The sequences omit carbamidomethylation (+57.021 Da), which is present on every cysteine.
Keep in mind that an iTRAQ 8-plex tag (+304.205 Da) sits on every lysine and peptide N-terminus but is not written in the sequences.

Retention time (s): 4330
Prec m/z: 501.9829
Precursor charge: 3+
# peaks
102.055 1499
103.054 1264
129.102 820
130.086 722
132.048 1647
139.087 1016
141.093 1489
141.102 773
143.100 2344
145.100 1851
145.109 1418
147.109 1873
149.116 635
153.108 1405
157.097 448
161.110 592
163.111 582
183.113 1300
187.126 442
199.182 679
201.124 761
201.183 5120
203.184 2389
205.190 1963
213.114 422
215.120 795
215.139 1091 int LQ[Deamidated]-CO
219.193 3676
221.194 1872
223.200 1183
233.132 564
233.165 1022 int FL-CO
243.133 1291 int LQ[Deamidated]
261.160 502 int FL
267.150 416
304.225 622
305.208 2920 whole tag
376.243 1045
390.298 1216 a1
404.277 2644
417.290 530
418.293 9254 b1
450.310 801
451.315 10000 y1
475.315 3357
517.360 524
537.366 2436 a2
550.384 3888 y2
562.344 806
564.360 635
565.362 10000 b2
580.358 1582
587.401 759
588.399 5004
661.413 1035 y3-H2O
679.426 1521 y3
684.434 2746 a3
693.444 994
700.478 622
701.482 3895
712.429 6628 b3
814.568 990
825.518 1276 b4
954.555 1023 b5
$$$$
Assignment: LFFLQ[Deamidated]VK
Confidence in the match: very strong, 99%
Bonds covered: 6 of 6
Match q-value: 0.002
Measured neutral mass: 1502.927 Da
Residues whose order the peaks leave open: none

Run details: Derived from Homo sapiens. Experimental condition: material: uterosacral ligament connective tissue. Proteins were digested with trypsin. For these measurements the instrument was Q Exactive.